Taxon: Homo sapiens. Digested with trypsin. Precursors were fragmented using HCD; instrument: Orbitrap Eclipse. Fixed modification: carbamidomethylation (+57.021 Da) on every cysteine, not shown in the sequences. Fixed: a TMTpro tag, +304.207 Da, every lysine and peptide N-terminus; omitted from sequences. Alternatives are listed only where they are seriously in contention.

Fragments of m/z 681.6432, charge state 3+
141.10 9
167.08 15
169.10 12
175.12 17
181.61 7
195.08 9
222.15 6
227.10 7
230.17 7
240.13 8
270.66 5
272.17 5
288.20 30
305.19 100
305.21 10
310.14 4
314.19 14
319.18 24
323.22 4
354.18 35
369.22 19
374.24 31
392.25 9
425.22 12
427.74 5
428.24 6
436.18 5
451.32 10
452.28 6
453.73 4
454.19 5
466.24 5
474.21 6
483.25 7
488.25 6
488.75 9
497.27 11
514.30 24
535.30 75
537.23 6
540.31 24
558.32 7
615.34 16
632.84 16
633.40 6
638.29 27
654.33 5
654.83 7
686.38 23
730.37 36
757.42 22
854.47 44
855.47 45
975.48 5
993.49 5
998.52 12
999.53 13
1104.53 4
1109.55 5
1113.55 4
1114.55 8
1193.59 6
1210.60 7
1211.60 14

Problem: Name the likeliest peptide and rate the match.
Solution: S(ph)PS(ph)PPDGSPAATPEIR
Confidence in the match: 0.99
Competing matches: -

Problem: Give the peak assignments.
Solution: 175.12 (y1); 288.20 (y2); 514.30 (y4); 615.34 (y5); 686.38 (y6); 757.42 (y7); 854.47 (y8); 427.74 (y8^2+); 998.52 (y10); 1113.55 (y11); 1210.60 (y12); 654.33 (y13^2+); 497.27 (y4-17); 638.29 (b3-98); 240.13 (internal PAA); 310.14 (internal PPD); 454.19 (internal PPDGS); 305.21 (tag ion); 654.83 (y13^2+ isotope); 855.47 (y8 isotope); 999.53 (y10 isotope)

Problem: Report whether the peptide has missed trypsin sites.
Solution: No missed cleavages.